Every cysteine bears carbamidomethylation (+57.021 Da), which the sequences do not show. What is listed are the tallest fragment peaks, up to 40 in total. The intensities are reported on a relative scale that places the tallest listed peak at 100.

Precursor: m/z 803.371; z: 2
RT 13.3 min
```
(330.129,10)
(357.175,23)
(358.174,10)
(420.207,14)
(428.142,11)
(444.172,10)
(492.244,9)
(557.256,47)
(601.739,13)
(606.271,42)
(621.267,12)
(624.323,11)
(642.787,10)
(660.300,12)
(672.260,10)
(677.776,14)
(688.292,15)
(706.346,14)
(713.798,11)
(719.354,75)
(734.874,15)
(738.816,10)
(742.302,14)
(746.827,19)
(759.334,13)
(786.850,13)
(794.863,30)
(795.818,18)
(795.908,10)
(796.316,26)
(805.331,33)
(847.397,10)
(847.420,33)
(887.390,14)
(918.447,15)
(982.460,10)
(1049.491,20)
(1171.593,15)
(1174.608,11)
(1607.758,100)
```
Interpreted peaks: 330.129 -> internal-EAE, 357.175 -> b(3), 420.207 -> y(4), 444.172 -> internal-NEAE, 557.256 -> b(5), 606.271 -> y(6), 660.300 -> a(6), 688.292 -> b(6), 719.354 -> y(7), 742.302 -> b(7)-NH3, 746.827 -> y(14)++, 759.334 -> b(7), 794.863 -> precursor-NH3++, 847.420 -> y(8), 887.390 -> b(8), 918.447 -> y(9), 982.460 -> b(9)-H2O, 1049.491 -> y(10)
Call: LNEAEMAQLN[Deamidated]ADASK (90%)
Modifications: deamidation on N10
Chemical formula: C65H108N18O27S
Cleavages seen: 8 of 14
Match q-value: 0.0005
Order not fixed by the main ion series: N2-E3, A4-E5, N10-A11, D12-K15

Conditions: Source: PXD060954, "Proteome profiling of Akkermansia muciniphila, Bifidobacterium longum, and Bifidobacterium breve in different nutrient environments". Origin (species): Akkermansia muciniphila ATCC BAA-835. The study asks how glycans shape growth and protein expression of Akkermansia muciniphila, Bifidobacterium breve and Bifidobacterium longum in monoculture and pairwise co-culture. Cultures were grown anaerobically for 24 h in BHI base medium alone or with glucose + N-acetylglucosamine, mucin or arabinoxylan, with three biological replicates each, and analysed by label-free proteomics. The sample: strain: ATCC BAA-835; treatment: monoculture; medium: BHI base medium; material: cell pellet; time: 24 h. Cleavage enzyme: trypsin. These spectra were measured on timsTOF Pro.